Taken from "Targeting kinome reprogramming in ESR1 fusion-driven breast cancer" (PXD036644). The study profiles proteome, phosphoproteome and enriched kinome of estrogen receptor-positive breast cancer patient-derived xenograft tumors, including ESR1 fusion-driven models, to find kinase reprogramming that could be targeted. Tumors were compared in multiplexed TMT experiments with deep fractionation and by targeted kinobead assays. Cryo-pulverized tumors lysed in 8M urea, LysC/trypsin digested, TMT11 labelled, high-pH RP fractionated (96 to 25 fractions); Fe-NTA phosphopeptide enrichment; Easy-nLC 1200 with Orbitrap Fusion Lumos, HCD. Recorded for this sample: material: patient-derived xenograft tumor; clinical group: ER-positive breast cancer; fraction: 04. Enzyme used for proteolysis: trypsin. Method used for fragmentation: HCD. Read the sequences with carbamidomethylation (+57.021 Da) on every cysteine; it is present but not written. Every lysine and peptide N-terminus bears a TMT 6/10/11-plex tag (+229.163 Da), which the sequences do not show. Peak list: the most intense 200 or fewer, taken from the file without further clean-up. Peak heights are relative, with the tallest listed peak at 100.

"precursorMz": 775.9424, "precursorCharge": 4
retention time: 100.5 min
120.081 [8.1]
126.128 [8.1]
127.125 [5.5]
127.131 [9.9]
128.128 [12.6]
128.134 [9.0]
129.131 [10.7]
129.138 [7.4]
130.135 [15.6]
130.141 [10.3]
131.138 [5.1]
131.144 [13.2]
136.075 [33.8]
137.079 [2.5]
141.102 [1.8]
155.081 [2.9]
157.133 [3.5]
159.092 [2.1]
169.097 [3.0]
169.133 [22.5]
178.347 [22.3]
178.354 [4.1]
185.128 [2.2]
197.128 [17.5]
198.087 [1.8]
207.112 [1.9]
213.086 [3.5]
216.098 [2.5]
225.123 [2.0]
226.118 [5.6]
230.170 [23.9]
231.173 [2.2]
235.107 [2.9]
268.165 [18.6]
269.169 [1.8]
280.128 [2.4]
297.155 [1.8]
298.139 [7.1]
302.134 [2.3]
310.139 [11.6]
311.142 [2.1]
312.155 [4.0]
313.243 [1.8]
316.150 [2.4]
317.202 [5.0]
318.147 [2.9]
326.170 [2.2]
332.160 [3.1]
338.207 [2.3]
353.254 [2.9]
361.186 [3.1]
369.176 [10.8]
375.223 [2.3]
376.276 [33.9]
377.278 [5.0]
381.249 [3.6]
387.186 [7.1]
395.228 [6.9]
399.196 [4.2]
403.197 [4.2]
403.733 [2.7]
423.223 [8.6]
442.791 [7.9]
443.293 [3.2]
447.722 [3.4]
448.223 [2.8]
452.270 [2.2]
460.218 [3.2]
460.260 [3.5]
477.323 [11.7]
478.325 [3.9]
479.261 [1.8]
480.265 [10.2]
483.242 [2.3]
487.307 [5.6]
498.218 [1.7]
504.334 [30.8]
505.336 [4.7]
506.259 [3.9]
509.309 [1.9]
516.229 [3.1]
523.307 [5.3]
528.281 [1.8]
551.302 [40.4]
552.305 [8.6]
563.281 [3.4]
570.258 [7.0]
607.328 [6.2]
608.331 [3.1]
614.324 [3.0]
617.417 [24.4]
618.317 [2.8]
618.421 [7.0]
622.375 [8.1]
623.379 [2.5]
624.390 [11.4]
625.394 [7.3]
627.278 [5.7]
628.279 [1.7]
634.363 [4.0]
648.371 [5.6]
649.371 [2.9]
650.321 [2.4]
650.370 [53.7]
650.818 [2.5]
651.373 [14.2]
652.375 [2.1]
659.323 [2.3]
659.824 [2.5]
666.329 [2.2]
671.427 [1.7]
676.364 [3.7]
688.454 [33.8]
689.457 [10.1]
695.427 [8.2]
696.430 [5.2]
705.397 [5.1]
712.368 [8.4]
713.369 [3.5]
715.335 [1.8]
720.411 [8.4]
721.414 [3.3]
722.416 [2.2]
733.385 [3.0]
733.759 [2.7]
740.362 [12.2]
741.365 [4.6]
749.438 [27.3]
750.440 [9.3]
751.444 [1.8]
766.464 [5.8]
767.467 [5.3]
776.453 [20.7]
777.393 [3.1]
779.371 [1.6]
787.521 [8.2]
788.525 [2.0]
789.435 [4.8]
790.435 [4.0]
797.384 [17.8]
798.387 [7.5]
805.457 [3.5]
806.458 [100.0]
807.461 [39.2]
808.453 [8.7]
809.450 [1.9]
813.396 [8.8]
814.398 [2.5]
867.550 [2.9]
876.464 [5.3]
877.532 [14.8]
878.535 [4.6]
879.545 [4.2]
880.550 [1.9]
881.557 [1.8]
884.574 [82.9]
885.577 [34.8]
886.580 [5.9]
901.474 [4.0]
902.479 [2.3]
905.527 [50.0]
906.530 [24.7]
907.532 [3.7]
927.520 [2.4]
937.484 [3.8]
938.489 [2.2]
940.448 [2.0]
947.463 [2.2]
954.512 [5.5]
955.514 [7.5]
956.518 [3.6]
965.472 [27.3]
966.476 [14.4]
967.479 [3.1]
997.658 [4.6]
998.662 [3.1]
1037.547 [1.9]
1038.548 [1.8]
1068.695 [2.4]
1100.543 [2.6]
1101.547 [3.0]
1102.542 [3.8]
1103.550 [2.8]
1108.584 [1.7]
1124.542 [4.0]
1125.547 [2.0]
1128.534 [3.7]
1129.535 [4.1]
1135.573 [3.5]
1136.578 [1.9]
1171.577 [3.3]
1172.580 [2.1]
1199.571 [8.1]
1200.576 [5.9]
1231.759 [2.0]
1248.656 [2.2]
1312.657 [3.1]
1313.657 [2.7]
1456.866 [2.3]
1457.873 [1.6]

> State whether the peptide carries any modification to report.
The answer is yes: oxidation on M12.

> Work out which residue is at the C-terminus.
Residue: lysine (K).

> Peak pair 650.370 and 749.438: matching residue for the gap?
The step is 99.068; valine (V) has residue mass 99.068 and matches it.

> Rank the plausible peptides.
SYAVVGVPPDIM(ox)GIGPAYAIPVALQK
Conf.: firm

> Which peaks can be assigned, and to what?
m/z 126.128: reporter
m/z 127.125: reporter
m/z 127.131: reporter
m/z 128.128: reporter
m/z 128.134: reporter
m/z 129.131: reporter
m/z 129.138: reporter
m/z 130.135: reporter
m/z 130.141: reporter
m/z 131.138: reporter
m/z 131.144: reporter
m/z 136.075: immonium Y
m/z 137.079: immonium Y M+1
m/z 141.102: int PA-CO
m/z 155.081: int GP
m/z 157.133: int AI-CO
m/z 169.097: int PA
m/z 169.133: int VP-CO
m/z 185.128: int AI
m/z 197.128: int VP
m/z 207.112: int YA-CO
m/z 213.086: int PD
m/z 226.118: int GPA
m/z 230.170: intact tag
m/z 231.173: intact tag M+1
m/z 235.107: int YA
m/z 268.165: int IGP
m/z 269.169: int IGP M+1
m/z 310.139: int PPD
m/z 311.142: int PPD M+1
m/z 317.202: b(1)+
m/z 318.147: int IM(ox)G
m/z 326.170: int PDI
m/z 332.160: int PAY
m/z 376.276: y(1)+
m/z 377.278: y(1)+ M+1
m/z 381.249: int AIPV
m/z 403.197: int PAYA
m/z 423.223: int PPDI
m/z 442.791: y(6)++
m/z 443.293: y(6)++ M+1
m/z 452.270: a(2)+
m/z 480.265: b(2)+
m/z 487.307: y(2)-NH3+
m/z 504.334: y(2)+
m/z 505.336: y(2)+ M+1
m/z 509.309: int PVALQ
m/z 523.307: a(3)+
m/z 551.302: b(3)+
m/z 552.305: b(3)+ M+1
m/z 570.258: int PPDIM(ox)
m/z 617.417: y(3)+
m/z 618.421: y(3)+ M+1
m/z 622.375: a(4)+
m/z 623.379: a(4)+ M+1
m/z 627.278: int PPDIM(ox)G
m/z 628.279: int PPDIM(ox)G M+1
m/z 650.370: b(4)+
m/z 651.373: b(4)+ M+1
m/z 652.375: b(4)+ M+2
m/z 671.427: y(4)-NH3+
m/z 688.454: y(4)+
m/z 689.457: y(4)+ M+1
m/z 749.438: b(5)+
m/z 750.440: b(5)+ M+1
m/z 751.444: b(5)+ M+2
m/z 787.521: y(5)+
m/z 788.525: y(5)+ M+1
m/z 806.458: b(6)+
m/z 807.461: b(6)+ M+1
m/z 867.550: y(6)-NH3+
m/z 877.532: a(7)+
m/z 878.535: a(7)+ M+1
m/z 879.545: a(7)+ M+2
m/z 880.550: a(7)+ M+3
m/z 884.574: y(6)+
m/z 885.577: y(6)+ M+1
m/z 886.580: y(6)+ M+2
m/z 905.527: b(7)+
m/z 906.530: b(7)+ M+1
m/z 907.532: b(7)+ M+2
m/z 997.658: y(7)+
m/z 998.662: y(7)+ M+1
m/z 1068.695: y(8)+
m/z 1231.759: y(9)+
m/z 1456.866: y(12)+
m/z 1457.873: y(12)+ M+1